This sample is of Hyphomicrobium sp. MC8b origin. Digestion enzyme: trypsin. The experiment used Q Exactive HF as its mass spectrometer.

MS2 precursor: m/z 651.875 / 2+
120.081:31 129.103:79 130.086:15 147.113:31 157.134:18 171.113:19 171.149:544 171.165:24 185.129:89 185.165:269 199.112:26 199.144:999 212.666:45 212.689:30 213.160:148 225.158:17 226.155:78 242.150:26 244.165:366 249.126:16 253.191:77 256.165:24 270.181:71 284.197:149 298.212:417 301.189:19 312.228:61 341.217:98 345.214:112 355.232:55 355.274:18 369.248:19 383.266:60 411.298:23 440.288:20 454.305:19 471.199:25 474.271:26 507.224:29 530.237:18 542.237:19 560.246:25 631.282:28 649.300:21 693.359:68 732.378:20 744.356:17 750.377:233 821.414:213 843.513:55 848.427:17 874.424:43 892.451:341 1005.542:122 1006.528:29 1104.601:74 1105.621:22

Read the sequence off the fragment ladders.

The precursor at m/z 651.875 with charge 2+ has a neutral mass of 1301.735 Da.

Stepping through the y ions from the C-terminus, beginning from water plus a proton (19.018):
y1 147.113: +128.095 = K
y2 244.165: +97.052 = P
y3 345.214: +101.049 = T
y(n) 693.359: +348.145 = unidentified residues
y(n) 750.377: +57.018 = G
y(n) 821.414: +71.037 = A
y(n) 892.451: +71.037 = A
y(n) 1005.542: +113.091 = L/I
y(n) 1104.601: +99.059 = V
Subtracting the last y ion from MH+: 198.14 = perhaps V + V

b ladder, read from the N-terminal end, beginning with a proton (1.007):
b2 199.144: +198.137 = perhaps V + V
b3 298.212: +99.068 = V
b4 411.298: +113.086 = L/I

That gives (198.137 Da)VLAAG(348.145 Da)TPK; these steps do not settle the rest. Each L may be isoleucine.

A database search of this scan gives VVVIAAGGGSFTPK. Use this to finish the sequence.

The gap of 198.137 is VV, calculated 198.137.
The gap of 348.145 is GGSF, calculated 348.143.
Total: 1301.734 Da calculated, 1301.735 Da from the precursor.

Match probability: 99%
Ions assigned:
* 120.081 = immonium F
* 129.103 = y1-H2O
* 130.086 = y1-NH3
* 147.113 = y1
* 157.134 = internal IA-CO
* 171.149 = a2
* 185.129 = internal IA
* 185.165 = internal VI-CO
* 199.144 = b2
* 213.160 = internal VI
* 226.155 = y2-H2O
* 244.165 = y2
* 249.126 = internal FT
* 256.165 = internal IAA
* 284.197 = internal VIA
* 298.212 = b3
* 312.228 = internal VVI
* 345.214 = y3
* 355.232 = internal VIAA
* 383.266 = internal VVIA
* 411.298 = b4
* 474.271 = y4-H2O
* 693.359 = y7
* 750.377 = y8
* 821.414 = y9
* 892.451 = y10
* 1005.542 = y11
* 1104.601 = y12